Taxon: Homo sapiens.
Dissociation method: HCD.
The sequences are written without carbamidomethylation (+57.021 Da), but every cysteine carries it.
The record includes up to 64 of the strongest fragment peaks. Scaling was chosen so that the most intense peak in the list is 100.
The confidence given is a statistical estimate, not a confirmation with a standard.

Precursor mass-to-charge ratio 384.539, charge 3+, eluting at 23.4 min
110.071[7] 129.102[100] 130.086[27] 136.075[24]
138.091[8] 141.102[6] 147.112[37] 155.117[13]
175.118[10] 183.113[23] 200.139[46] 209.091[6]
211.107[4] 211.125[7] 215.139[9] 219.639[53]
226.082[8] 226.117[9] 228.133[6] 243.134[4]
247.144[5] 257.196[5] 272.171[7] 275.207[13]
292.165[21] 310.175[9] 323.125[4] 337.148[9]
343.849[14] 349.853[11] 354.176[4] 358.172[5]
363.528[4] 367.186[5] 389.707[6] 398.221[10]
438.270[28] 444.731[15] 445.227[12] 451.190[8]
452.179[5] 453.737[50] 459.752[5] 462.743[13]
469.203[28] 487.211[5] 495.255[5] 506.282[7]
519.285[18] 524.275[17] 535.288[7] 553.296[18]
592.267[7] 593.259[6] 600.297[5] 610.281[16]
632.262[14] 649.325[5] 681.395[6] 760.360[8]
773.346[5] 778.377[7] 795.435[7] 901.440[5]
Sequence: NLENKDYKK
Est. probability: 0.99
Mods: none
Elemental formula: C50H82N14O17
Observed mass: 1150.595 Da
Interpreted peaks: 129.102 y1-H2O | 130.086 y1-NH3 | 136.075 immonium Y | 147.112 y1 | 200.139 a2 | 211.107 b2-NH3 | 211.125 y3-NH3(2+) | 215.139 int(LE-CO) | 219.639 y3(2+) | 228.133 b2 | 243.134 int(LE) | 257.196 y2-H2O | 275.207 y2 | 292.165 int(YK) | 358.172 int(NKD) | 389.707 y6-NH3(2+) | 398.221 y6(2+) | 438.270 y3 | 453.737 y7-H2O(2+) | 462.743 y7(2+) | 487.211 int(ENKD) | 519.285 y8(2+) | 535.288 y4-H2O | 553.296 y4 | 681.395 y5 | 795.435 y6